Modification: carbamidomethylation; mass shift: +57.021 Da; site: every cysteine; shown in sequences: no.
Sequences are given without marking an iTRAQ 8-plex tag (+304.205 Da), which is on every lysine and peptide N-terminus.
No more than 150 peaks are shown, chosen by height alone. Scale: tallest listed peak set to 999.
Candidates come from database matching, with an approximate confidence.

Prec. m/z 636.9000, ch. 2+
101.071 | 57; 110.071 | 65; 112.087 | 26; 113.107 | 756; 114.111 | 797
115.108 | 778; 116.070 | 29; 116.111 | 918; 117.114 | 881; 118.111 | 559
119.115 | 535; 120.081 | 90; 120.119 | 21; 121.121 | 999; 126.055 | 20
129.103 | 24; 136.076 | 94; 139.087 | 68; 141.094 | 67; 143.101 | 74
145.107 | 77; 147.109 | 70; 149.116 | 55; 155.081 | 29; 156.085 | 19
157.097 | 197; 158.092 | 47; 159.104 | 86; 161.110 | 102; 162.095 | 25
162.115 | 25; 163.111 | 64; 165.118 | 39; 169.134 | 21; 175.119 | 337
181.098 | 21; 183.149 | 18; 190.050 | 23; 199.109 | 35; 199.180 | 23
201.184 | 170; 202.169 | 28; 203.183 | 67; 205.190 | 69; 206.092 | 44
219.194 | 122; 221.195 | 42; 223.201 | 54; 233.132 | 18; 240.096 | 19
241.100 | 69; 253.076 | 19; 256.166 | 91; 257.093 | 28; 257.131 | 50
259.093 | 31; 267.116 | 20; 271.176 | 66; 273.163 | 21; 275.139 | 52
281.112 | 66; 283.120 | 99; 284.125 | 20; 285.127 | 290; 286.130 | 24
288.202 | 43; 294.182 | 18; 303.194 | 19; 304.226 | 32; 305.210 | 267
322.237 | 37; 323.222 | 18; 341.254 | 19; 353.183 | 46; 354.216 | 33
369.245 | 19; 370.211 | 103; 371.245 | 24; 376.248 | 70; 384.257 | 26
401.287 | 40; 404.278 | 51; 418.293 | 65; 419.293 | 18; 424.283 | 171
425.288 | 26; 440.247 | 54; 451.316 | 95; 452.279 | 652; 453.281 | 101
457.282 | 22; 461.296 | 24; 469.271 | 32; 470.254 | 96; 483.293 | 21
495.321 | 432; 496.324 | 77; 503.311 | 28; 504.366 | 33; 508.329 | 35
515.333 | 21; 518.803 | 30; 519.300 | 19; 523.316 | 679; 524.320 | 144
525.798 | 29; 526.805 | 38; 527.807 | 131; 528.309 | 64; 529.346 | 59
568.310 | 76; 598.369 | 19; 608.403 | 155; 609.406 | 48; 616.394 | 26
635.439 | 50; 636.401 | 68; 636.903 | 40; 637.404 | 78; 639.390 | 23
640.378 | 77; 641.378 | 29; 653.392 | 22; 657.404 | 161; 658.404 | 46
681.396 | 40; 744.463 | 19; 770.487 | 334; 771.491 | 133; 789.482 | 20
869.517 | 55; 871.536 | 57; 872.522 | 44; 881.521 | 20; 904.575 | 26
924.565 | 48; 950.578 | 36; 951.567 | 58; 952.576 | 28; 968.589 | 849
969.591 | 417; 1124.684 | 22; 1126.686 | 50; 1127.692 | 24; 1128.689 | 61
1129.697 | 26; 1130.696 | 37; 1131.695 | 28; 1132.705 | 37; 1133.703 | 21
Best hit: VTGLNLPVR
P(correct): 0.90
Mass error: -1.1 ppm | Explained intensity: 42% | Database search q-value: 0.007 | Organism: Phaeodactylum tricornutum
Interpreted peaks: {"175.12": "y1", "371.25": "y3", "598.37": "y5", "869.52": "y8", "404.28": "b1", "789.48": "b5", "158.09": "y1-NH3", "354.22": "y3-NH3", "636.90": "precursor 2+", "112.09": "imm(R-NH3)", "305.21": "intact tag", "113.11": "tag reporter", "114.11": "tag reporter", "115.11": "tag reporter", "116.11": "tag reporter", "117.11": "tag reporter", "118.11": "tag reporter", "119.12": "tag reporter", "120.12": "tag reporter", "121.12": "tag reporter"}

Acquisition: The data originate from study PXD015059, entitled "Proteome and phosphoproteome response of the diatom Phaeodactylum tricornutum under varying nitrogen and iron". The biological material was derived from Phaeodactylum tricornutum. Digestion protease: trypsin. The peptides were measured on LTQ Orbitrap Velos.